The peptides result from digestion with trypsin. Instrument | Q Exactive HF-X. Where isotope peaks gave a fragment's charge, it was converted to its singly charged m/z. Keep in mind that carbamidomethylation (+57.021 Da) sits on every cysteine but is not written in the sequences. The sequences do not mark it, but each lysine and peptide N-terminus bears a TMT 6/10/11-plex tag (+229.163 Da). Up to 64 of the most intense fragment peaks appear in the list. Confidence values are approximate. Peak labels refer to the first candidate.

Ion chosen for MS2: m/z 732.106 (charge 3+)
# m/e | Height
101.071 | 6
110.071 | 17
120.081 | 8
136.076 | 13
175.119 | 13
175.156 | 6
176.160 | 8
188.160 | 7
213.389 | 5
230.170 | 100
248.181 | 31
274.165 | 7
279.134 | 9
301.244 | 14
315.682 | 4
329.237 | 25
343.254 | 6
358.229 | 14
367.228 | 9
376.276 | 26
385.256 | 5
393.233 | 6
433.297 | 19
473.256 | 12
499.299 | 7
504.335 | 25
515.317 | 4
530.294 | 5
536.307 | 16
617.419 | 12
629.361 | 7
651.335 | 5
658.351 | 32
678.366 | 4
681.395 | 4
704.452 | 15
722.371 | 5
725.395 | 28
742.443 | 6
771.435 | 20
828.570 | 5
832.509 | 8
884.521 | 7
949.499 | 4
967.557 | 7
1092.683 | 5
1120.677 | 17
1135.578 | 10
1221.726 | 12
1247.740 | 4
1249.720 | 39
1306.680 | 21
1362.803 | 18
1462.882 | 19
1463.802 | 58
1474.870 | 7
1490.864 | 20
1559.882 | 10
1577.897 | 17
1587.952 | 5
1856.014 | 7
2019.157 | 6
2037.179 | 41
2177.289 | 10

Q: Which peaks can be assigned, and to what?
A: y1 = 376.276; y2 = 433.297; y3 = 504.335; y4 = 617.419; y5 = 704.452; y6 = 832.509; b1 = 358.229; b3 = 828.570; b5 = 1120.677; b6 = 1249.720; b7 = 1362.803; b8 = 1490.864; b9 = 1577.897; b9-H2O = 1559.882; a5 = 1092.683; a6 = 1221.726; imm. Q = 101.071; imm. Y = 136.076; cleaved tag = 230.170

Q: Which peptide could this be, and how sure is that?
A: QIKYEELQSLAGK (prob. 99%)

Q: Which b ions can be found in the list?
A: b1, b3, b5, b6, b7, b8 and b9.